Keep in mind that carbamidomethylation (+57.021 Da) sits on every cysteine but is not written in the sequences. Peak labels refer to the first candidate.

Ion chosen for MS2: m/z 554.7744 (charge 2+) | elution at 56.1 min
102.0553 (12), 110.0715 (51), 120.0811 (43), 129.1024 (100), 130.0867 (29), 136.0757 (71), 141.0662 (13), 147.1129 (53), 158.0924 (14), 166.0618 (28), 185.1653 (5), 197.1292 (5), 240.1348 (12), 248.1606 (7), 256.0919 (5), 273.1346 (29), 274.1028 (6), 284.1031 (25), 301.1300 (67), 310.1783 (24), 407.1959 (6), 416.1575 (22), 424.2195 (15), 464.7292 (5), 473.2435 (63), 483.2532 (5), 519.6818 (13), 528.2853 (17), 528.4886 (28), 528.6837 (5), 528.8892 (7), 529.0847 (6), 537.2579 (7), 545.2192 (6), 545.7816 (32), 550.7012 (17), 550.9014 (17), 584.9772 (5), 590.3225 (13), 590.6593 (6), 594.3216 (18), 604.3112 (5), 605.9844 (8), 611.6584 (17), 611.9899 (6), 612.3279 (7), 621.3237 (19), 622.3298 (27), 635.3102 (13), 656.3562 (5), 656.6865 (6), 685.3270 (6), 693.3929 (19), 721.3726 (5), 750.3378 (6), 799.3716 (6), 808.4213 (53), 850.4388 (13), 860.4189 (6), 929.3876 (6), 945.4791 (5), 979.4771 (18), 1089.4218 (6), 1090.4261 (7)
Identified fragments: 147.1129 (y(1) +K); 310.1783 (y(2) +Y); 424.2195 (y(3) +N); 594.3216 (y(5) +GL); 693.3929 (y(6) +V); 808.4213 (y(7) +D); 945.4791 (y(8) +H); 473.2435 (y(8)++); 301.1300 (b(2) +YH); 416.1575 (b(3) +D); 685.3270 (b(6) +VGL); 799.3716 (b(7) +N); 129.1024 (y(1)-H2O); 130.0867 (y(1)-NH3); 407.1959 (y(3)-NH3); 464.7292 (y(8)-NH3++); 273.1346 (a(2)); 110.0715 (immonium H); 136.0757 (immonium Y)
Candidates, best first: {"YHDVGLNYK": 0.99}
Calculated monoisotopic mass: 1107.5349 Da | Bond coverage: 7 of 8 | Protein: Protein NDRG2 (NDRG2, Q9UN36) | Location: 68-76 | Order not shown by the fragments: G5-L6

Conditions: The sample analysed here came from Homo sapiens. For these spectra the fragmentation method was HCD.